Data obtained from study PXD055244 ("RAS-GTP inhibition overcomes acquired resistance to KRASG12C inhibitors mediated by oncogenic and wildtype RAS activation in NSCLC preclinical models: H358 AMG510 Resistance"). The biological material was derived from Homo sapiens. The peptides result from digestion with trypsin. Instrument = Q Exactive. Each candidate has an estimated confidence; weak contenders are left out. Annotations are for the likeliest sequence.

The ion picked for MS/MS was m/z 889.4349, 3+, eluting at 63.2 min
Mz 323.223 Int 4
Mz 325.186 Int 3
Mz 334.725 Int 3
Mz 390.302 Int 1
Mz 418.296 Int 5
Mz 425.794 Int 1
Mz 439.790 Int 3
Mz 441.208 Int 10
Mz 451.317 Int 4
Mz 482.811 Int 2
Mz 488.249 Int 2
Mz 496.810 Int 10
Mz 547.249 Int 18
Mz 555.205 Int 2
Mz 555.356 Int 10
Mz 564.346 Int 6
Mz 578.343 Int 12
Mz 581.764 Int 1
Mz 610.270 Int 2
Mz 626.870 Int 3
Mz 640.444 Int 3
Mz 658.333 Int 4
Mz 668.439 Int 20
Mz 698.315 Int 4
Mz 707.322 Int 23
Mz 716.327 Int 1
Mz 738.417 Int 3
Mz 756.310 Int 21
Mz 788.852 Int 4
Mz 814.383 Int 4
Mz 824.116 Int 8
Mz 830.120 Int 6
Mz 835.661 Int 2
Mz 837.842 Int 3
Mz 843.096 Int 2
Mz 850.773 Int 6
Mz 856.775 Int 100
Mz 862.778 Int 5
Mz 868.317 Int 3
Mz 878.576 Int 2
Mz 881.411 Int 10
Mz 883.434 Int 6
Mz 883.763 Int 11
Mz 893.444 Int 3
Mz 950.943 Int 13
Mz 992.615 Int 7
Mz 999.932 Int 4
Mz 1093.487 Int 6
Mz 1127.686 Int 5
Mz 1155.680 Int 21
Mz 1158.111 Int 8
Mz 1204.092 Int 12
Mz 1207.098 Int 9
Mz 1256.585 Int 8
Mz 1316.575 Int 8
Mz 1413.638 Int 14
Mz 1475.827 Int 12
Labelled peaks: [(856.775, "p-H3PO4^3"), (707.322, "y12-H3PO4^2"), (1155.680, "b7"), (756.310, "y12^2"), (668.439, "b3"), (547.249, "y8^2"), (1413.638, "y12-H3PO4"), (950.943, "y16-H3PO4^2"), (578.343, "b7^2"), (1475.827, "b11-H3PO4"), (883.763, "p-NH3^3"), (441.208, "y6^2"), (496.810, "b6^2"), (881.411, "y6"), (555.356, "b2"), (1316.575, "y11-H3PO4"), (992.615, "b6"), (1093.487, "y8"), (883.434, "p-H2O^3"), (418.296, "b1"), (1127.686, "a7"), (999.932, "y16^2"), (788.852, "y13-H3PO4^2"), (334.725, "b3^2"), (837.842, "y13^2"), (640.444, "a3"), (893.444, "b13^2"), (738.417, "b11-H3PO4^2"), (626.870, "b8^2"), (325.186, "internal PLN"), (439.790, "b5^2"), (610.270, "y10-H3PO4^2"), (878.576, "b5"), (488.249, "internal PLNY"), (555.205, "y3"), (581.764, "y9-H3PO4^2"), (390.302, "a1")]
Sequence: (tmtpro)-IHLPLNYPPGS(ph)PDLGRHY(ph)R
ID confidence: confident, 99%
PTMs: a TMTpro tag on the N-terminus, phosphorylation on S11 and phosphorylation on Y18; Mass error: -2.4 ppm; Intensity explained: 80%; Backbone bonds with an ion: 10 of 18; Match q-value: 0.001